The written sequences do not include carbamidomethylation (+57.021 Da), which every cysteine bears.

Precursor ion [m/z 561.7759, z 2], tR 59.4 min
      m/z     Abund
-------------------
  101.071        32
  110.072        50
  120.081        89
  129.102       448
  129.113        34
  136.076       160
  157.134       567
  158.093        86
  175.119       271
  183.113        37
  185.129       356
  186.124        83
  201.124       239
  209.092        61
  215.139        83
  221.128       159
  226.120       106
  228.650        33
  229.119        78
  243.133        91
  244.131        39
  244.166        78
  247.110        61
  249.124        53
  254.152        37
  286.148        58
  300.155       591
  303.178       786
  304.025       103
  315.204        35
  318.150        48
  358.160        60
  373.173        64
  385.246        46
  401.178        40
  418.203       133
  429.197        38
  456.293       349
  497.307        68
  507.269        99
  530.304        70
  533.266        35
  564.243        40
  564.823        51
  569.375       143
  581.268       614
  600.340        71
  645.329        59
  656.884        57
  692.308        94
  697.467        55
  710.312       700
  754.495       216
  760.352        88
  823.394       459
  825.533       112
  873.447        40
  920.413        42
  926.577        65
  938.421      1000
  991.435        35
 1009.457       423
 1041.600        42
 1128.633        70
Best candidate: LADLEYDGAR (0.99)
Modified residues: none
Chemical formula: C48H75N13O18
Mass error: +1.7 ppm
Intensity explained: 67%
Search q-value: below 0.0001
Protein: Outer membrane protein assembly factor BamA (yaeT, A0AAI8MKR9)
Residues the ladder does not order: G8-A9
Ion assignments:
m/z 129.11: immonium R
m/z 136.08: immonium Y
m/z 157.13: a2
m/z 158.09: y1-NH3
m/z 175.12: y1
m/z 185.13: b2
m/z 201.12: internal-DL-CO
m/z 215.14: internal-LE-CO
m/z 229.12: internal-DL
m/z 243.13: internal-LE
m/z 286.15: y3-NH3
m/z 300.16: b3
m/z 303.18: y3
m/z 358.16: internal-DLE
m/z 401.18: y4-NH3
m/z 418.20: y4
m/z 429.20: internal-ADLE
m/z 564.24: y5-NH3
m/z 581.27: y5
m/z 710.31: y6
m/z 823.39: y7
m/z 920.41: y8-H2O
m/z 938.42: y8
m/z 1009.46: y9
Another precursor seems to contribute: DKELASDTAGKLPAIR, 3+, precursor 562.31. Ions: b2 244.13, b3 373.17, y4 456.29, y5 569.38, y7 754.50, y8 825.53, y9 926.58, y10 1041.60, y11 1128.63

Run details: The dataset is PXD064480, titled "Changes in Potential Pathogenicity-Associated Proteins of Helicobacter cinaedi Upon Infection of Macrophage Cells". Source species: Helicobacter cinaedi CCUG 18818 = ATCC BAA-847. The sample: strain: ATCC BAA-847. Enzyme used for proteolysis: trypsin. Spectra from Q Exactive HF.